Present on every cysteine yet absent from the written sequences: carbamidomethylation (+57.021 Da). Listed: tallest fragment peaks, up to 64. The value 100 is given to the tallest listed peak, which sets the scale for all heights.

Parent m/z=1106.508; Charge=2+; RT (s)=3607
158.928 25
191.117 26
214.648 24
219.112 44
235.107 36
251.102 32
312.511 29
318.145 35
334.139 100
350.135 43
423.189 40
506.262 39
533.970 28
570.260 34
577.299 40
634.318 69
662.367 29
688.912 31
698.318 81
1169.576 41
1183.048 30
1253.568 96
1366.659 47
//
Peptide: AFDYATLIDDEFLGAFM[Oxidation]EK [good]
PTMs: oxidation on M17; Elemental formula: C102H146N20O33S; Calculated monoisotopic mass: 2211.0082 Da; Matched intensity: 61%; Backbone bonds with an ion: 5 of 18; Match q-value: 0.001; Protein match: Tetratricopeptide TPR_2 repeat protein (Fjoh_2590, A5FGQ6); Precursor neutral mass: 2211.001 Da; Residues the ladder does not order: A1-F2, Y4-L13, G14-A15, M17-K19
Fragment matches:
423.189,y3+
570.260,y4+
698.318,y6+
219.112,b2+
334.139,b3+
506.262,y4-CH4SO+
577.299,y5-CH4SO+
634.318,y6-CH4SO+
1253.568,y11-CH4SO+
191.117,a2+
350.135,DYA internal

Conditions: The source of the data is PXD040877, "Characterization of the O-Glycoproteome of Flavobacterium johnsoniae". Biological source: Flavobacterium johnsoniae UW101. Recorded for this sample: strain: UW101; extract: SDS-PAGE gel bands, trypsin digest. Cleavage enzyme: trypsin. The experiment used Orbitrap Fusion Lumos as its mass spectrometer.